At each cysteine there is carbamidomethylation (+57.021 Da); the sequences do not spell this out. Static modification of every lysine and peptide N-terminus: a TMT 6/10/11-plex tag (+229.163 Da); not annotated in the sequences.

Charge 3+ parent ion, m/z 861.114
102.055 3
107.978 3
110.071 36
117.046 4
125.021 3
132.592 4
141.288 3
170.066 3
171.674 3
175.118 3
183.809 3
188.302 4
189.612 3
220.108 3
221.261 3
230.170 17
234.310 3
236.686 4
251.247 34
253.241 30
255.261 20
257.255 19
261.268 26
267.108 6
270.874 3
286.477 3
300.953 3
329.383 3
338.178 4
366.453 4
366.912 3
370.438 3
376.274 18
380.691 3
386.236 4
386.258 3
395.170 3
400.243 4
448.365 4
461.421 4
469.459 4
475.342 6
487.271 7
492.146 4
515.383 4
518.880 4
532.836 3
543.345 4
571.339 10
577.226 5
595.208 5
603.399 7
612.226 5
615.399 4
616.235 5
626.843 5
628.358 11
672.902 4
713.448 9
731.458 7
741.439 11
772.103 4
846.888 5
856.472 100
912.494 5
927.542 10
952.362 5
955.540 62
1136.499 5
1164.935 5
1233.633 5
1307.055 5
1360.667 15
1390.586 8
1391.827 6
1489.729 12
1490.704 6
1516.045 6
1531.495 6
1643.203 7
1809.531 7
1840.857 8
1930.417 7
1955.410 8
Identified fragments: y1 376.274, y2 475.342, y3 603.399, y4 731.458, y9 1360.667, y10 1489.729, y13 1840.857, b4 571.339, b5 628.358, b6 741.439, b7 856.472, b8 955.540, y4-H2O 713.448, a4 543.345, a8 927.542, internal-HE 267.108, immonium E 102.055, immonium H 110.071, whole tag 230.170
Peptide call: QGGVGIDVHEQENEEQQVK
Chance of being right: 99%
From protein: Microtubule-associated protein 1 (MGAL_10B001951, A0A8B6FCP0) | Protein positions: 1140-1158 | Taxon: Mytilus galloprovincialis | Residues the ladder does not order: Q1-V4, Q11-E15

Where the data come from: Material from Mytilus galloprovincialis was analysed. Recorded for this sample: run type: fraction series; material: gills; mixed conditions: control, solvent control (acetone) and TDCPP 10 µg/L at 7 and 28 days; extract: high pH reversed-phase peptide fraction; fraction: fraction 1. Digestion of the proteins employed trypsin. MS/MS acquired on LTQ Orbitrap Elite.